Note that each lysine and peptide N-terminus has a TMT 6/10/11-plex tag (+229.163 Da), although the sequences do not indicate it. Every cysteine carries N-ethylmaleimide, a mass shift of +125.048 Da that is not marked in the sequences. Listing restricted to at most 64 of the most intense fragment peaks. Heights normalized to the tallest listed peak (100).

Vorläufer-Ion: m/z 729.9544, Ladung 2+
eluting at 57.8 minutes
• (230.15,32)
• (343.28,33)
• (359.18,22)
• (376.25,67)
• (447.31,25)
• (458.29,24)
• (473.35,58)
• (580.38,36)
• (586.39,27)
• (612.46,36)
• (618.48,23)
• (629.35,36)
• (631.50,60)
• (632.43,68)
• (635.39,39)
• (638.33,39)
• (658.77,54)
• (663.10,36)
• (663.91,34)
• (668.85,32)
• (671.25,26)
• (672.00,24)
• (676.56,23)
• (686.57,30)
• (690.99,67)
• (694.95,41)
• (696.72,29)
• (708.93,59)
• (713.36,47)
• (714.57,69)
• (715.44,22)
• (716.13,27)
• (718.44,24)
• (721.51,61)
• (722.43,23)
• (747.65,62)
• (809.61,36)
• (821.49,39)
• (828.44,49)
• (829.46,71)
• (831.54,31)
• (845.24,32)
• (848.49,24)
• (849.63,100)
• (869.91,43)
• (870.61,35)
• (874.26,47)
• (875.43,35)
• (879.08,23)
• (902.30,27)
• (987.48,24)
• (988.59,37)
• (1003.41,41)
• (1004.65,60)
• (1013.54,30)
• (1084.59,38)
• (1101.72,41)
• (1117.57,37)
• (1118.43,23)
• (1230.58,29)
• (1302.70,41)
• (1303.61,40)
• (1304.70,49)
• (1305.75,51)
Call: ELLQDALAK
Reliability: 90%
Modified residues: only the fixed ones
Precursor error: +5.7 ppm
Share of listed intensity explained: 13%
Observed mass: 1457.894 Da
Residues the ladder does not order: A6-L7
Marked peaks:
• (230.15,32) <?>
• (343.28,33) <?>
• (359.18,22) <b1>
• (376.25,67) <y1>
• (447.31,25) <y2>
• (458.29,24) <?>
• (473.35,58) <?>
• (580.38,36) <?>
• (586.39,27) <?>
• (612.46,36) <?>
• (618.48,23) <?>
• (629.35,36) <?>
• (631.50,60) <y4>
• (632.43,68) <?>
• (635.39,39) <?>
• (638.33,39) <?>
• (658.77,54) <?>
• (663.10,36) <?>
• (663.91,34) <?>
• (668.85,32) <?>
• (671.25,26) <?>
• (672.00,24) <?>
• (676.56,23) <?>
• (686.57,30) <?>
• (690.99,67) <?>
• (694.95,41) <?>
• (696.72,29) <?>
• (708.93,59) <?>
• (713.36,47) <b4>
• (714.57,69) <?>
• (715.44,22) <?>
• (716.13,27) <?>
• (718.44,24) <?>
• (721.51,61) <?>
• (722.43,23) <?>
• (747.65,62) <?>
• (809.61,36) <?>
• (821.49,39) <?>
• (828.44,49) <b5>
• (829.46,71) <?>
• (831.54,31) <?>
• (845.24,32) <?>
• (848.49,24) <?>
• (849.63,100) <?>
• (869.91,43) <?>
• (870.61,35) <?>
• (874.26,47) <y6>
• (875.43,35) <?>
• (879.08,23) <?>
• (902.30,27) <?>
• (987.48,24) <y7>
• (988.59,37) <?>
• (1003.41,41) <?>
• (1004.65,60) <?>
• (1013.54,30) <?>
• (1084.59,38) <?>
• (1101.72,41) <?>
• (1117.57,37) <?>
• (1118.43,23) <?>
• (1230.58,29) <?>
• (1302.70,41) <?>
• (1303.61,40) <?>
• (1304.70,49) <?>
• (1305.75,51) <?>

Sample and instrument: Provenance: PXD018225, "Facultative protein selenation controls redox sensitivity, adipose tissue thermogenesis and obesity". Species sampled: Mus musculus. Enzyme used for proteolysis: trypsin. Fragmentation by CID; spectra measured on LTQ Orbitrap Velos. Expect fragment mass errors of up to 0.5 m/z.